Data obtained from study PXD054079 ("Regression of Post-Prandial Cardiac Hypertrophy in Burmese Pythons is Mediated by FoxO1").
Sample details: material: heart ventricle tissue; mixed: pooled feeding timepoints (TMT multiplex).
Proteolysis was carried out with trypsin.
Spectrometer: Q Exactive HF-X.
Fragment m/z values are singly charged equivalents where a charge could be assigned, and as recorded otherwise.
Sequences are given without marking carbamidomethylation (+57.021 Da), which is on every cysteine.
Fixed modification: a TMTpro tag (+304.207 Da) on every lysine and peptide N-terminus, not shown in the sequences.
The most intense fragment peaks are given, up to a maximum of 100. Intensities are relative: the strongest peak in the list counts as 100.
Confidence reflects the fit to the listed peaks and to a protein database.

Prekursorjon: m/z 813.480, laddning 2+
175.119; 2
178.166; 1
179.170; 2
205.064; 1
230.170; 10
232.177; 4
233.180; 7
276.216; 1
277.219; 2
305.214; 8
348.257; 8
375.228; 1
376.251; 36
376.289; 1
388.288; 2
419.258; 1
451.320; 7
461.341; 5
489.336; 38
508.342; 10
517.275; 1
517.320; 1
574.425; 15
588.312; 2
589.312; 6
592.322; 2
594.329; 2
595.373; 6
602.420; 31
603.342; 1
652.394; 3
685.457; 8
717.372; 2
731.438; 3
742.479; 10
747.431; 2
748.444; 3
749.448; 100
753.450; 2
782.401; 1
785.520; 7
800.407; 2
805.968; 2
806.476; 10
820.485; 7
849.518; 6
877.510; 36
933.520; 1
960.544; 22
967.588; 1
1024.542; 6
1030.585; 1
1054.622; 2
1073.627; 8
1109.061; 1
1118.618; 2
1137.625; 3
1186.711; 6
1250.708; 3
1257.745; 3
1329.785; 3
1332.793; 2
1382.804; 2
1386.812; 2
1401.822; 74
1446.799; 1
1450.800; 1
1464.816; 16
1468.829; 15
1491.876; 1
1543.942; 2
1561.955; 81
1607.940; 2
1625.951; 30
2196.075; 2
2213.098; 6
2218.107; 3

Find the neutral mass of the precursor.
Multiplying (m/z − 1.00728) by 2 gives a neutral mass of 1624.945 Da.

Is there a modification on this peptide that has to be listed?
Yes, it has oxidation on M4.

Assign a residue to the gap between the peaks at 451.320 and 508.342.
The gap equals 57.022 and corresponds to glycine (G), which has a residue mass of 57.021.

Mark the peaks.
y1 +K 451.32
y2 +G 508.34
y3 +S 595.37
y4 +G 652.39
y5^2 +P 375.23
y6 +A 820.49
y8 +M[+15.9949]G 1024.54
y9 +I 1137.63
y10 +L 1250.71
b1 +A 376.25
b2 +L 489.34
b3 +I 602.42
b4 +M[+15.9949] 749.45
b5 +G 806.48
b6 +A 877.51
b9 +PGS 1118.62
y8-64 960.54
y9-64 1073.63
y10-64 1186.71
b4-64 685.46
b4-18 731.44
b5-64 742.48
b8-64 967.59
b9-64 1054.62
a1 348.26
a2 461.34
a3 574.43
a6 849.52
precursor 1625.95
internal M[+15.9949]G 205.06
cleaved tag 305.21

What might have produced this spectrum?
ALIM[+15.9949]GAPGSGK, 99%

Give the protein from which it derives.
GTP:AMP phosphotransferase AK3, mitochondrial (AK3, A0A9F2R087), residues 10 to 20.